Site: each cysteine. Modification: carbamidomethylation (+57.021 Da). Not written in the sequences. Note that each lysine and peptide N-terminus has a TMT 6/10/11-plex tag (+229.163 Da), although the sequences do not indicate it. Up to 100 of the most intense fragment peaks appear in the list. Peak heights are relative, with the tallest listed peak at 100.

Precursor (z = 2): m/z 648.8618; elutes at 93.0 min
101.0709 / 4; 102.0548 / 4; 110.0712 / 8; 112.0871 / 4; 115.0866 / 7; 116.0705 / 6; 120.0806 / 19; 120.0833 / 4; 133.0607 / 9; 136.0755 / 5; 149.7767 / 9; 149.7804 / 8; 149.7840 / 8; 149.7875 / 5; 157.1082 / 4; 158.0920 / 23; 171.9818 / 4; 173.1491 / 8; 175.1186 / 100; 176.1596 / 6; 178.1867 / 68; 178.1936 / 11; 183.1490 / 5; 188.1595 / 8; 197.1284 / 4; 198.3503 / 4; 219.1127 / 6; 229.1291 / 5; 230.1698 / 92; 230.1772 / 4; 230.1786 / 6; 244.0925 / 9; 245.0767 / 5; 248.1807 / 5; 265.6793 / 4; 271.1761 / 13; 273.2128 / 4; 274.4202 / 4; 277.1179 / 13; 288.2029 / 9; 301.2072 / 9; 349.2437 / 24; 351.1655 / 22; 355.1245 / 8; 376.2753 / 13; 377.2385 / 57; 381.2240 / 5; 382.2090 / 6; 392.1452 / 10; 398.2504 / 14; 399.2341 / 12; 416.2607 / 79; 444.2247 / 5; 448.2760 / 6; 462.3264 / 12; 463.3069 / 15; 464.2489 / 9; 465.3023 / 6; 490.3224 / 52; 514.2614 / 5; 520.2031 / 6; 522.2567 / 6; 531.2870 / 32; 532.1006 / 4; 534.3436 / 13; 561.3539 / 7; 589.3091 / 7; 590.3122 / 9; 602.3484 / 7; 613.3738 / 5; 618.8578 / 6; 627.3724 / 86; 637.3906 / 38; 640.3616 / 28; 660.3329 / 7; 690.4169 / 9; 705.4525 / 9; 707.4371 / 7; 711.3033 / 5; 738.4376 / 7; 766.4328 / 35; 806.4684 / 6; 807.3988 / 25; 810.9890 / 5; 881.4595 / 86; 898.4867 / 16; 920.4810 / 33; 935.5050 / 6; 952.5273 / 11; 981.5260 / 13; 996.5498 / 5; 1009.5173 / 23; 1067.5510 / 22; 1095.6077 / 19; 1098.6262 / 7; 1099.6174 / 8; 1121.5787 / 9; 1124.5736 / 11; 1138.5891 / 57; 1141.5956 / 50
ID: FIFEDQIR (confident)
Formula: C58[13C]4H94N13[15N]O16
Monoisotopic mass: 1295.7077 Da
Explained intensity: 53%
Bonds covered: 7 of 7
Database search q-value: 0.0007
From protein: Band 3 anion transport protein (SLC4A1, P02730)
Position in protein: 139-146
Taxon: Homo sapiens
Annotation: 101.0709: imm Q | 102.0548: imm E | 112.0871: imm R-NH3 | 120.0806: imm F | 157.1082: y(1)-H2O | 158.0920: y(1)-NH3 | 175.1186: y(1) | 230.1698: intact tag | 244.0925: internal-DQ | 245.0767: internal-ED | 271.1761: y(2)-NH3 | 277.1179: internal-FE | 288.2029: y(2) | 349.2437: a(1) | 377.2385: b(1) | 392.1452: internal-FED | 398.2504: y(3)-H2O | 399.2341: y(3)-NH3 | 416.2607: y(3) | 462.3264: a(2) | 490.3224: b(2) | 514.2614: y(4)-NH3 | 520.2031: internal-FEDQ | 531.2870: y(4) | 637.3906: b(3) | 660.3329: y(5) | 738.4376: a(4) | 766.4328: b(4) | 807.3988: y(6) | 881.4595: b(5) | 920.4810: y(7) | 981.5260: a(6) | 1009.5173: b(6)

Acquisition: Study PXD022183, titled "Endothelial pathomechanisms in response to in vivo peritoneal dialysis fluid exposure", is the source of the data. The origin of the sample is Homo sapiens. Micro-dissected arteriolar rings lysed in urea/thiourea/CHAPS buffer, FASP tryptic digestion, TMT 10-plex labelling, pooled, high-pH reverse-phase offline fractionation, low-pH nano-LC-MS/MS with data-dependent top-15 HCD on Orbitrap. Digestion of the proteins employed trypsin. The spectra come from Q Exactive, and fragmentation was by HCD.